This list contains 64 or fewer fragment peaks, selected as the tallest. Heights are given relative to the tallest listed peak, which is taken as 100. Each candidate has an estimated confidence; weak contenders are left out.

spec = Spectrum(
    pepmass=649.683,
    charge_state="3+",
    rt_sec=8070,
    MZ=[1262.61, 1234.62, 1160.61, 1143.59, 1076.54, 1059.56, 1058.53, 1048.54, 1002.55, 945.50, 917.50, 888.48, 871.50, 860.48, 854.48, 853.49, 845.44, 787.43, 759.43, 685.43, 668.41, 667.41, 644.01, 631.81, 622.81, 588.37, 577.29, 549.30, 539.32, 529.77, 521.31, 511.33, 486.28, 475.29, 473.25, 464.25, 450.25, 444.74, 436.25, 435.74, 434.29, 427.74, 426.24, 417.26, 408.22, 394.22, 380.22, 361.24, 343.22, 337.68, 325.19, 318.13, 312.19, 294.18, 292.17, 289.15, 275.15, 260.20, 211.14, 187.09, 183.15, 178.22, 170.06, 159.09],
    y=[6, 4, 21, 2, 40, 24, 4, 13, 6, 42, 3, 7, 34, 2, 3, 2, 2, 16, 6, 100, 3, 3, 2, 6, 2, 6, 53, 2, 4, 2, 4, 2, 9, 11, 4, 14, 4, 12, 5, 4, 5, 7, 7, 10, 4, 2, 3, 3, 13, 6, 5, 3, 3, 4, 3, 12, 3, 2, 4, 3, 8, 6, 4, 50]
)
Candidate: RFIC[Carbamidomethyl]PLTGMWPINTLK - very high, 99%
Chemical formula: C90H143N23O21S2 | Theoretical neutral mass: 1946.0270 Da | Share of listed intensity explained: 91% | Cleavages seen: 12 of 15 | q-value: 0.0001 | Observed mass: 1946.027 Da | Order taken from the database: R1-I3, L15-K16
Assigned peaks: 159.09 imm W, 183.15 internal PL-CO, 211.14 internal PL, 260.20 y2, 289.15 b4²⁺, 294.18 internal PLT-H2O, 312.19 internal PLT, 318.13 internal MW, 325.19 internal PIN, 337.68 b5²⁺, 343.22 y6²⁺, 361.24 y3, 394.22 b6²⁺, 417.26 b3, 426.24 internal PINT, 427.74 y7-NH3²⁺, 435.74 b7-H2O²⁺, 444.74 b7²⁺, 464.25 b8-H2O²⁺, 473.25 b8²⁺, 475.29 y4, 529.77 b9-H2O²⁺, 539.32 internal PINTL, 549.30 a4, 577.29 b4, 588.37 y5, 622.81 b10-H2O²⁺, 631.81 b10²⁺, 644.01 precursor-NH3³⁺, 667.41 y6-H2O, 685.43 y6, 759.43 a6, 787.43 b6, 853.49 y7-H2O, 854.48 y7-NH3, 860.48 a7, 871.50 y7, 888.48 b7, 917.50 a8, 945.50 b8, 1002.55 y8, 1048.54 a9, 1058.53 b9-H2O, 1059.56 y9, 1076.54 b9, 1143.59 y10-NH3, 1160.61 y10, 1234.62 a10, 1262.61 b10

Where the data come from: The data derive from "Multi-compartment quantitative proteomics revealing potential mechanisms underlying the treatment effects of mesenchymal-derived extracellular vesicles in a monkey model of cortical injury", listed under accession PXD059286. The sample derives from Macaca mulatta. Experimental condition: material: depleted plasma; health: cortical injury of primary motor cortex; time: 14 days after injury (before second infusion). Proteins were proteolysed with trypsin. These are HCD spectra acquired on Orbitrap Fusion Lumos.